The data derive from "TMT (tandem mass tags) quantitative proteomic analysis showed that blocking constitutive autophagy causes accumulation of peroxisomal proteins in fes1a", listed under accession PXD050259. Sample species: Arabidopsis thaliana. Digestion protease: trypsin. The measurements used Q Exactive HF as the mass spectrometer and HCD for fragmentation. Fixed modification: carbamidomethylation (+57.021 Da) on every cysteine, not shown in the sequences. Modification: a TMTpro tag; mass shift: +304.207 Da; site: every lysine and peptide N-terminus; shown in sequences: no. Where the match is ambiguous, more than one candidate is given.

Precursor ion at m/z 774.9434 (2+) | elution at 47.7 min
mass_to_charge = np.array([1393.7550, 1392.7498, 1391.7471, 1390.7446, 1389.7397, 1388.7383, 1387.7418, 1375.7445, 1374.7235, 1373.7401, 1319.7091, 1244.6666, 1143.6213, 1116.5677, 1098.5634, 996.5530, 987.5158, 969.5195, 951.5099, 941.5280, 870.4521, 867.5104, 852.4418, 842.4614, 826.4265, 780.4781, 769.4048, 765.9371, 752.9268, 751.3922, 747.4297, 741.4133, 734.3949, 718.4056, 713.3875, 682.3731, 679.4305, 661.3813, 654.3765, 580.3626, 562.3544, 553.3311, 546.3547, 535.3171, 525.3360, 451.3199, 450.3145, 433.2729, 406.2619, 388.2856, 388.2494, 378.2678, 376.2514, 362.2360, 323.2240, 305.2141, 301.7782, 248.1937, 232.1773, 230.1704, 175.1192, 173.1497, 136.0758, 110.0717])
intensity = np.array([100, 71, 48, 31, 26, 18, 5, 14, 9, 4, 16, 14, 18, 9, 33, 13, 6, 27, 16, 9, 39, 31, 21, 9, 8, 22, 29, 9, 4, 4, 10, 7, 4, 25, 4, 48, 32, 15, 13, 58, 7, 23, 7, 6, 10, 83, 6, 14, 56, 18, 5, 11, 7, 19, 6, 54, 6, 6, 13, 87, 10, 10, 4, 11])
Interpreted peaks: 451.3199 -> y1 | 580.3626 -> y2 | 679.4305 -> y3 | 780.4781 -> y4 | 867.5104 -> y5 | 996.5530 -> y6 | 1143.6213 -> y7 | 406.2619 -> b1 | 553.3311 -> b2 | 682.3731 -> b3 | 769.4048 -> b4 | 870.4521 -> b5 | 969.5195 -> b6 | 1098.5634 -> b7 | 562.3544 -> y2-18 | 535.3171 -> b2-18 | 751.3922 -> b4-18 | 852.4418 -> b5-18 | 951.5099 -> b6-18 | 378.2678 -> a1 | 525.3360 -> a2 | 654.3765 -> a3 | 741.4133 -> a4 | 842.4614 -> a5 | 941.5280 -> a6 | 765.9371 -> parent-18^2 | 305.2141 -> whole tag
First choice: TFESTVEK, 0.99
Mods: only the fixed ones
Calculated mass: 1547.8692 Da
Precursor error: +2.0 ppm
Share of listed intensity explained: 51%
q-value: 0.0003